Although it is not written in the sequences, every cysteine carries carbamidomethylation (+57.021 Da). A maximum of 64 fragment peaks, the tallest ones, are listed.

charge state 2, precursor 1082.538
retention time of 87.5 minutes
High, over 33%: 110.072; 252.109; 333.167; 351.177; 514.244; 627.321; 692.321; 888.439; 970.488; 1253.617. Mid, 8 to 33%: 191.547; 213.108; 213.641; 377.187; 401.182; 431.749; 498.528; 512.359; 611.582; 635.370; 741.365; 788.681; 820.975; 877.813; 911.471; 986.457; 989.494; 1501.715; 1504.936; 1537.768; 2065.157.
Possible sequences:
1. HNVYINGITYTPVSNTNEK (0.99)
Mods: none; Elemental formula: C95H146N26O32; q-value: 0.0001; Observed mass: 2163.061 Da; Order not shown by the fragments: H1-N2, G7-I8, T9-Y10, P12-V13, S14-K19
What each peak is: 110.072 imm. H; 252.109 b2; 333.167 b3-H2O; 351.177 b3; 514.244 b4; 627.321 b5; 692.321 y6; 741.365 b6; 888.439 y8; 911.471 b8; 989.494 y9; 1253.617 y11; 1537.768 y14

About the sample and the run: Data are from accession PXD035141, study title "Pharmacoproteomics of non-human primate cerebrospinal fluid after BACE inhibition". The sample derives from Macaca mulatta. Conditions of this sample: material: cerebrospinal fluid. Digestion protease: trypsin. Note that the data were acquired on Q Exactive with HCD fragmentation.